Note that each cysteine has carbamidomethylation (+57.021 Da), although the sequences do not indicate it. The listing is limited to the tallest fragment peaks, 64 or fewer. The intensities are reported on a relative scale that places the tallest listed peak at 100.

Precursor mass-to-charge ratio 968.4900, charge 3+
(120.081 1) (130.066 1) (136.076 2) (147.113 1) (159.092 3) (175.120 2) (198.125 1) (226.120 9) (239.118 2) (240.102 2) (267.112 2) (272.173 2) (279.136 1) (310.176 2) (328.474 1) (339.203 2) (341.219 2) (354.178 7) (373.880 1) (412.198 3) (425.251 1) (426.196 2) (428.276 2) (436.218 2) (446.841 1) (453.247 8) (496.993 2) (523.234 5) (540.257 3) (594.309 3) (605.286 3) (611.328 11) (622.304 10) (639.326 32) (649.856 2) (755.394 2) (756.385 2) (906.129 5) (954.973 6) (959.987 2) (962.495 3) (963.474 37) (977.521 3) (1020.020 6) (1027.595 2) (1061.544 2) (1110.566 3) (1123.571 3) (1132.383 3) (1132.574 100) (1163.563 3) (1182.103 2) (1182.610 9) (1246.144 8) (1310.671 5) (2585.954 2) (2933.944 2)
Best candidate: WPQGAVPQLPPSAPATSEMTTTPERPR isolated at M+1 - 0.90
PTMs: none; Formula: C127H200N36O40S; Theoretical neutral mass: 2901.4443 Da; Share of listed intensity explained: 82%; Bond coverage: 9 of 26; Taxon: Homo sapiens; Neutral mass: 2902.448 Da (M+1 peak); Order not fixed by the main ion series: P2-Q3, G4-A5, P7-Q8, P10-E24
What each peak is:
mz,ion
159.092,imm. W
175.120,y_1
198.125,internal PQ-CO
226.120,internal PQ
272.173,y_2
339.203,internal PQL
354.178,internal PQGA
412.198,b_3
428.276,y_3
453.247,internal PQGAV
523.234,b_5-NH3
540.257,b_5
611.328,a_6
622.304,b_6-NH3
639.326,b_6
906.129,y_26+++
954.973,y_18-NH3++
962.495,prec-NH3+++
963.474,y_18++
977.521,b_9
1020.020,y_19++
1123.571,y_21-H2O++
1132.574,y_21++
1182.103,y_22++
1182.610,y_22++ 13C
1246.144,y_24++

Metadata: Sample organism: Homo sapiens. The peptides come from proteins digested with trypsin. Fragmentation type: HCD.